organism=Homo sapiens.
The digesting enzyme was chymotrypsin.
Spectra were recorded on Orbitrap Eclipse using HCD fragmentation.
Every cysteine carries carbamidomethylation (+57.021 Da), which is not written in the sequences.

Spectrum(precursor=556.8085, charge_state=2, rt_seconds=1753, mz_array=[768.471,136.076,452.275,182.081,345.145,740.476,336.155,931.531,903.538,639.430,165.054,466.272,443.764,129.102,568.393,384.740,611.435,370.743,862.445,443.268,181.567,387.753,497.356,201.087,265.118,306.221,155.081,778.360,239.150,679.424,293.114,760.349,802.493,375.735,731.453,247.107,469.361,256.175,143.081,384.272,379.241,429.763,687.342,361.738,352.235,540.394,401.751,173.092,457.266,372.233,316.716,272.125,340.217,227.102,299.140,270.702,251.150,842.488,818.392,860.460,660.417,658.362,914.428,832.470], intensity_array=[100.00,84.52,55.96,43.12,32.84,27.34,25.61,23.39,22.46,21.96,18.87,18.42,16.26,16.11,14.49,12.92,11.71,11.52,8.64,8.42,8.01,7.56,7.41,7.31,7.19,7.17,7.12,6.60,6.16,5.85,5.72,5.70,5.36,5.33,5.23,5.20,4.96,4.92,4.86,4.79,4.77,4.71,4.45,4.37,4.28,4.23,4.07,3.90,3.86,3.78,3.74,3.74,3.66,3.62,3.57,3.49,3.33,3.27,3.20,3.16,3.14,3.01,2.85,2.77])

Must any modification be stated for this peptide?
Negative.

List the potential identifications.
VRKIAAEYY
Chance of being right: 99%
Also possible: none in contention

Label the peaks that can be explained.
136.076 → immonium Y
143.081 → int(AA)
173.092 → int(AE-CO)
182.081 → y1
201.087 → int(AE)
239.150 → b2-NH3
256.175 → b2
265.118 → int(EY-CO)
272.125 → int(AAE)
293.114 → int(EY)
345.145 → y2
375.735 → b7-H2O^2
384.272 → b3
384.740 → b7^2
457.266 → b8-H2O^2
466.272 → b8^2
469.361 → a4
497.356 → b4
540.394 → a5
568.393 → b5
611.435 → a6
639.430 → b6
740.476 → a7
768.471 → b7
903.538 → a8
931.531 → b8

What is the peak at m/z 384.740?
The signal at m/z 384.740 is annotated b7^2: the first 7 residues (VRKIAAE), charge 2+.

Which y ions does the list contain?
y1 and y2.

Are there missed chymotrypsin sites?
Number missed: 1, directly after Y8.